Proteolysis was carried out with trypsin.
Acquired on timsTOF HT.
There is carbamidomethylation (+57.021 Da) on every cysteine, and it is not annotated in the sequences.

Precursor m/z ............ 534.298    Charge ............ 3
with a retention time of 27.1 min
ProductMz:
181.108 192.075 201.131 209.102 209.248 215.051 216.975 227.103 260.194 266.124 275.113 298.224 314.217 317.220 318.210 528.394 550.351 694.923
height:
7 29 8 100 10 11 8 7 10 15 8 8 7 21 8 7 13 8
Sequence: AHGKKVLNSFSDGLK - 0.90
Molecular formula: C71H117N21O21
Calculated mass: 1599.8733 Da
Bond coverage: 4 of 14
Precursor neutral mass: 1599.872 Da
Fragment annotation:
181.11 a2
209.10 b2
260.19 y2
266.12 b3
314.22 internal-GKK
317.22 y3